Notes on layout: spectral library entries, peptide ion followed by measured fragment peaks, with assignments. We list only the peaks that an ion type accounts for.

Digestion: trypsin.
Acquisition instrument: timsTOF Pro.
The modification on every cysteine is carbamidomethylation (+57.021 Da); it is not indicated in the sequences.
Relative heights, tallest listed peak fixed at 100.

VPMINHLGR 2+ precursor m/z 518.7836
229.097 ... 4 = int PM
310.156 ... 5 = b3-H2O
327.208 ... 6 = y3-H2O
328.165 ... 4 = b3
365.188 ... 11 = int INH
465.250 ... 5 = y4-NH3
469.251 ... 46 = y8^2+
482.277 ... 30 = y4
510.268 ... 4 = parent-NH3^2+
555.289 ... 5 = b5
579.292 ... 20 = y5-NH3
596.319 ... 91 = y5
692.382 ... 7 = y6-NH3
706.365 ... 8 = int PMINHL
709.402 ... 100 = y6
823.414 ... 7 = y7-NH3
840.443 ... 96 = y7
920.459 ... 6 = y8-NH3
937.491 ... 28 = y8
Probability: 0.99

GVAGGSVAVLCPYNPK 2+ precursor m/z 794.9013
228.132 ... 8 = b3
273.115 ... 5 = int AGGS
285.154 ... 23 = b4
358.205 ... 22 = y3
375.162 ... 16 = int PYN
401.208 ... 15 = a6
411.197 ... 9 = b6-H2O
429.202 ... 29 = b6
500.275 ... 7 = a7
510.263 ... 25 = b7-H2O
521.268 ... 8 = y4
528.270 ... 34 = b7
581.296 ... 15 = b8-H2O
599.307 ... 38 = b8
618.318 ... 66 = y5
670.378 ... 8 = a9
680.363 ... 15 = b9-H2O
698.376 ... 33 = b9
778.345 ... 69 = y6
785.901 ... 8 = parent-H2O^2+
811.462 ... 17 = b10
891.430 ... 91 = y7
973.476 ... 7 = y8-NH3
990.496 ... 72 = y8
1061.534 ... 100 = y9
1160.606 ... 22 = y10
1345.642 ... 8 = b14
Probability: 0.99

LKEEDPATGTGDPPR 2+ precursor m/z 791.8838
352.201 ... 18 = y3-NH3
369.219 ... 84 = y3
541.264 ... 15 = y5
615.293 ... 31 = b5
726.826 ... 8 = y14-NH3^2+
735.340 ... 26 = y14^2+
871.427 ... 5 = y9
968.468 ... 100 = y10
1083.493 ... 13 = y11
1099.524 ... 8 = b11
1212.547 ... 16 = y12
1214.559 ... 19 = b12
1341.599 ... 7 = y13
Probability: 0.99

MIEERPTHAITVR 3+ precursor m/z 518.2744
470.304 ... 8 = y4-H2O
474.600 ... 9 = y12^3+
488.312 ... 27 = y4
497.749 ... 9 = b8^2+
559.352 ... 42 = y5
590.323 ... 28 = y10^2+
646.333 ... 22 = y11-NH3^2+
654.844 ... 100 = y11^2+
689.868 ... 8 = b12^2+
696.409 ... 17 = y6
702.880 ... 16 = y12-NH3^2+
711.385 ... 53 = y12^2+
711.887 ... 68 = y12^2+ M+1
894.524 ... 25 = y8
Probability: 0.99